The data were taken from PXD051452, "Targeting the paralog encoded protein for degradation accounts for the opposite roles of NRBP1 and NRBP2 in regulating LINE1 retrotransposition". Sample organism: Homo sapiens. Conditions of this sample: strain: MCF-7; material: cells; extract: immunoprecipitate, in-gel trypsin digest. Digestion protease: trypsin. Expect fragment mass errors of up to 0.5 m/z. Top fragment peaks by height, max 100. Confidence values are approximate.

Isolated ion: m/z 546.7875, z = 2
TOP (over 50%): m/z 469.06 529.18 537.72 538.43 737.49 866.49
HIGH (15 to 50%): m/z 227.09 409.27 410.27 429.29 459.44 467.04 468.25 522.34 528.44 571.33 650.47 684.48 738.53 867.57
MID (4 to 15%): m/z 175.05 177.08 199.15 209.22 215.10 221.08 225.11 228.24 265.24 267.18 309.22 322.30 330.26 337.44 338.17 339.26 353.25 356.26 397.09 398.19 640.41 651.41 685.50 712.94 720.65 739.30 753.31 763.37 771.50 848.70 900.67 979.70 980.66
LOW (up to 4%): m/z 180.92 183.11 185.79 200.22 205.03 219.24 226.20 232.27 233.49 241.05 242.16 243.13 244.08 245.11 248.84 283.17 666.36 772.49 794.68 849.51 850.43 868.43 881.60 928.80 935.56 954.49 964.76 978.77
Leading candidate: [Delta:H(2)C(2)]-LSESQLSFR 0.55
Observed mass: 1091.560 Da
Fragment ions: 175.05 y1, 199.15 a2, 209.22 b2-H2O, 227.09 b2, 322.30 y2, 338.17 b3-H2O, 356.26 b3, 409.27 y3, 410.27 y3 isotope, 522.34 y4, 537.72 p-H2O 2+, 571.33 b5, 650.47 y5, 651.41 y5 isotope, 666.36 b6-H2O, 684.48 b6, 685.50 b6 isotope, 737.49 y6, 738.53 y6 isotope, 771.50 b7, 772.49 b7 isotope, 866.49 y7, 867.57 y7 isotope, 935.56 y8-H2O